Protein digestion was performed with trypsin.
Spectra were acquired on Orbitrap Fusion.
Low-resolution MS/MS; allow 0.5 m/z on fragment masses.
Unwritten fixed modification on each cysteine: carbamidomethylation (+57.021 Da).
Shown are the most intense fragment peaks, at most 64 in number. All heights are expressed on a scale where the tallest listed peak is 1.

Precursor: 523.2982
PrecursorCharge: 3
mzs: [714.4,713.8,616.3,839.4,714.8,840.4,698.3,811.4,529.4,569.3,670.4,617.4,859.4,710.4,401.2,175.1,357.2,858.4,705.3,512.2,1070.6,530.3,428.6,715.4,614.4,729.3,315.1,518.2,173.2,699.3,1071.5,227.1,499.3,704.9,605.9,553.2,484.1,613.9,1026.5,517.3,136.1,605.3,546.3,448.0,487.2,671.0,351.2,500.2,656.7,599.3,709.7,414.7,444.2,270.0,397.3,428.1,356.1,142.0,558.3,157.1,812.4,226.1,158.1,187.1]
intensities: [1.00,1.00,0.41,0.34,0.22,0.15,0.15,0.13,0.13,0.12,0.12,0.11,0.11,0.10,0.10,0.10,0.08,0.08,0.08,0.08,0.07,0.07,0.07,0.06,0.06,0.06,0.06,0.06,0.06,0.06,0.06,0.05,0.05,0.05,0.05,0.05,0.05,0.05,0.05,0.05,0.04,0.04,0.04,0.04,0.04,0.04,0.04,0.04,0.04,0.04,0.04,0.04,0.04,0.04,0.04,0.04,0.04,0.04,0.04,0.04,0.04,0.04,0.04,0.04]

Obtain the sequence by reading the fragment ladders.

Since the precursor at m/z 523.2982 has charge 3+, its neutral mass is 1566.873 Da.

y series, read from the C-terminus, beginning at water plus a proton (19.018):
y1 175.1: +156.1 = R
y3 401.2: +226.1 = possibly E + P, or L/I + L/I (order not shown)
y4 529.4: +128.2 = K/Q
y5 616.3: +86.9 = S
y7 858.4: +242.1 = possibly E + L/I, or K/Q + N (order not shown)
y9 1070.6: +212.2 = possibly D + P, or L/I + V (order not shown)
Difference between MH+ and the last y ion: 497.3 = unidentified residues

b series | from N-terminus | start H+ (1.007):
b ion 142.0: +141.0 = unidentified residues
b ion 710.4: +568.4 = unidentified residues
b ion 839.4: +129.0 = E

Joining the ladders at b 142.0 and y 1070.6: 356.3 = unidentified residues
Joining the ladders at b 839.4 and y 616.3: 113.2 = L/I

The steps fix [141.0 Da][356.3 Da][212.2 Da]ELS(K/Q)[226.1 Da]R, where a mass stands for residues that they leave open. L stands for leucine or isoleucine, which have the same mass.

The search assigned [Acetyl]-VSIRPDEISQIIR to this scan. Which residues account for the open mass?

141.0 Da is [Acetyl]-V, whose residues add up to 141.079.
356.3 Da is SIR, whose residues add up to 356.217.
212.2 Da is PD, whose residues add up to 212.080.
226.1 Da is II, whose residues add up to 226.168.
Calculated mass 1566.873 Da; observed 1566.873 Da.

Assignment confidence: 0.99
Ions assigned:
175.1 y1
401.2 y3
529.4 y4
616.3 y5
858.4 y7
487.2 y8++
1070.6 y9
613.9 y10++
670.4 y11++
714.4 y12++
142.0 b1
710.4 b6
839.4 b7
157.1 y1-H2O
599.3 y5-NH3
811.4 a7
705.3 y12-NH3++ or y12-H2O++
617.4 y5 iso1
840.4 b7 iso1
1071.5 y9 iso1